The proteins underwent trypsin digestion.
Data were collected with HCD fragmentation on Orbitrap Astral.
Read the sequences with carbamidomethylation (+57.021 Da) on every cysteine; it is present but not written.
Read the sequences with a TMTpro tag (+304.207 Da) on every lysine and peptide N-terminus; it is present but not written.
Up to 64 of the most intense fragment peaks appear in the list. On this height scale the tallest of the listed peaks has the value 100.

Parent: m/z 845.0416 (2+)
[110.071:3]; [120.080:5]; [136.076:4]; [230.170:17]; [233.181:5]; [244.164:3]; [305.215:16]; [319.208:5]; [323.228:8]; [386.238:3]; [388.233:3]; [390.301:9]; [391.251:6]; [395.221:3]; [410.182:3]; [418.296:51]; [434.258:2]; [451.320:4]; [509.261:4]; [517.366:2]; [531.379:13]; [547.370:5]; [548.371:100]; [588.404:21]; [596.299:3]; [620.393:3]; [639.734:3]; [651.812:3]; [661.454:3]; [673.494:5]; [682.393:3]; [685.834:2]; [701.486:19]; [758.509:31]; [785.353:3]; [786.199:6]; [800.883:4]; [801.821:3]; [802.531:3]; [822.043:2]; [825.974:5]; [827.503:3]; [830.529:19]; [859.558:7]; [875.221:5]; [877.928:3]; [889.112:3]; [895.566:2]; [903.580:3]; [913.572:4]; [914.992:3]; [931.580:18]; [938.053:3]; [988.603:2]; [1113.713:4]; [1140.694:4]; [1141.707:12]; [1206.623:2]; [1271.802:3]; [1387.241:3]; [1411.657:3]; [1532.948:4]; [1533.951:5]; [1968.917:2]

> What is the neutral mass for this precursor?
First m/z − 1.00728, then × 2: 1688.069 Da.

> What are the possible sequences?
1. LLGIETPLPK - 99%

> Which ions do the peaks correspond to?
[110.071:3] [unknown]; [120.080:5] [unknown]; [136.076:4] [unknown]; [230.170:17] [unknown]; [233.181:5] [unknown]; [244.164:3] [unknown]; [305.215:16] [tag ion]; [319.208:5] [unknown]; [323.228:8] [unknown]; [386.238:3] [unknown]; [388.233:3] [unknown]; [390.301:9] [a1+]; [391.251:6] [unknown]; [395.221:3] [unknown]; [410.182:3] [unknown]; [418.296:51] [b1+]; [434.258:2] [unknown]; [451.320:4] [y1+]; [509.261:4] [unknown]; [517.366:2] [unknown]; [531.379:13] [b2+]; [547.370:5] [unknown]; [548.371:100] [y2+]; [588.404:21] [b3+]; [596.299:3] [unknown]; [620.393:3] [unknown]; [639.734:3] [unknown]; [651.812:3] [unknown]; [661.454:3] [y3+]; [673.494:5] [a4+]; [682.393:3] [unknown]; [685.834:2] [unknown]; [701.486:19] [b4+]; [758.509:31] [y4+]; [785.353:3] [unknown]; [786.199:6] [unknown]; [800.883:4] [unknown]; [801.821:3] [unknown]; [802.531:3] [a5+]; [822.043:2] [unknown]; [825.974:5] [unknown]; [827.503:3] [unknown]; [830.529:19] [b5+]; [859.558:7] [y5+]; [875.221:5] [unknown]; [877.928:3] [unknown]; [889.112:3] [unknown]; [895.566:2] [unknown]; [903.580:3] [a6+]; [913.572:4] [b6-H2O+]; [914.992:3] [unknown]; [931.580:18] [b6+]; [938.053:3] [unknown]; [988.603:2] [y6+]; [1113.713:4] [a8+]; [1140.694:4] [y8-H2O+]; [1141.707:12] [b8+]; [1206.623:2] [unknown]; [1271.802:3] [y9+]; [1387.241:3] [unknown]; [1411.657:3] [unknown]; [1532.948:4] [unknown]; [1533.951:5] [unknown]; [1968.917:2] [unknown]

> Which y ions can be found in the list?
y1, y2, y3, y4, y5, y6 and y9.